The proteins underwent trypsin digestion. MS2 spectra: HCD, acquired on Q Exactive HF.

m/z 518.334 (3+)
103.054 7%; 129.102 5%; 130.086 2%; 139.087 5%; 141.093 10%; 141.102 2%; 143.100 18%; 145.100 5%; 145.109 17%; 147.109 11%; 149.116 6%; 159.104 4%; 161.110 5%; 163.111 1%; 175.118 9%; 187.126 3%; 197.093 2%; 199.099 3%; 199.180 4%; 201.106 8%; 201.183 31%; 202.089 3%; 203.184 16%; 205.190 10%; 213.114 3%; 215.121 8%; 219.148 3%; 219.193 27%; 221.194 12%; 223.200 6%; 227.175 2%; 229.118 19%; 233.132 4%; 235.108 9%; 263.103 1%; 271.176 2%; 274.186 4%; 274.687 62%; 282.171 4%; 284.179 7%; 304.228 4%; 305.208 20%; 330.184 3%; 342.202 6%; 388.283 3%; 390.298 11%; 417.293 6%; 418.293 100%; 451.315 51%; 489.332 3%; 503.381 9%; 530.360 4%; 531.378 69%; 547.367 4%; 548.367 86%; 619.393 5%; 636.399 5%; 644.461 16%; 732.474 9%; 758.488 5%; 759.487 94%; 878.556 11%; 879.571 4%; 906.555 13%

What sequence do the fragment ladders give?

Given a precursor m/z of 518.334 and a charge of 3+, the neutral mass equals 1551.980 Da.

Here is the b series, read from the N-terminus and starting from a proton (1.007):
b1 418.293: +417.286 = L/I with the terminal +304.21
b2 531.378: +113.085 = L/I
b3 644.461: +113.083 = L/I
b4 759.487: +115.026 = D
b5 906.555: +147.068 = F
From the last b ion to the whole peptide (MH+, less water): 628.42 = a stretch that the mass alone does not identify

From these steps alone: (+304.21)-LLLDF[628.42 Da]. I and L are not distinguished.

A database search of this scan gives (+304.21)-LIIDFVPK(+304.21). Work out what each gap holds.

Gap 628.42 -> VPK(+304.21) (628.422)
Its calculated mass is 1551.985 Da, and the precursor gives 1551.980.

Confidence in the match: very strong
Marked peaks: internal-II-CO 199.180 | internal-II 227.175 | internal-ID 229.118 | internal-DF-CO 235.108 | internal-DF 263.103 | y2^2 274.687 | cleaved tag 305.208 | internal-IID 342.202 | a1 390.298 | b1 418.293 | y1 451.315 | a2 503.381 | y2-H2O 530.360 | b2 531.378 | y2 548.367 | b3 644.461 | b4 759.487 | a5 878.556 | b5 906.555